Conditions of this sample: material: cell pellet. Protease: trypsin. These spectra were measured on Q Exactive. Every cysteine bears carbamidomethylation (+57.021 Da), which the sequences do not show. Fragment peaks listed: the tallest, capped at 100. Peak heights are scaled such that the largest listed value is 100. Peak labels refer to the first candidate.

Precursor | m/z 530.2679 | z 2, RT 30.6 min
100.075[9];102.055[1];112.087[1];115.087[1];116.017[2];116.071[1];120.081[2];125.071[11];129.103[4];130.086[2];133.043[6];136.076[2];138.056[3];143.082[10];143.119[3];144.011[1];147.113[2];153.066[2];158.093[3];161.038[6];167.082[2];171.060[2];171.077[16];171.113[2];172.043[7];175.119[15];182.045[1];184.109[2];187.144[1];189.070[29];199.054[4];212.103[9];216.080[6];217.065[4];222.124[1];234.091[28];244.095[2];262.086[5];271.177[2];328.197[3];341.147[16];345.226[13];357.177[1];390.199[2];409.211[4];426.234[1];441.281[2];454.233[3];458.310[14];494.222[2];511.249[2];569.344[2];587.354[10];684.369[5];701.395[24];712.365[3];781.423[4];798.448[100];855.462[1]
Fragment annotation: y(7) (798.448); a(2) (234.091); y(6) (701.395); internal PNE (341.147); y(1) (175.119); y(4) (458.310); y(3) (345.226); y(5) (587.354); internal PN (212.103); a(1) (133.043); b(2) (262.086); y(6)-NH3 (684.369); y(7)-NH3 (781.423); y(3)-NH3 (328.197); y(1)-NH3 (158.093); internal PNEI (454.233); internal IG-CO (143.119); internal NE (244.095); internal PN-CO (184.109); internal PNEIG (511.249); internal IG (171.113); y(5)-H2O (569.344); y(2)-NH3 (271.177); y(4)-NH3 (441.281); internal NEI (357.177); immonium E (102.055); immonium R-NH3 (112.087)
Matches:
  CTPNEIGIR: 99%
Modified residues: only the fixed ones
Matched intensity: 66%
Bonds covered: 6 of 8
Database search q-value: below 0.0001
From protein: Uncharacterized protein (HMPREF9195_01223, A0AA87NUK7)
Location: 361-369
Residues whose order the peaks leave open: C1-T2, G7-I8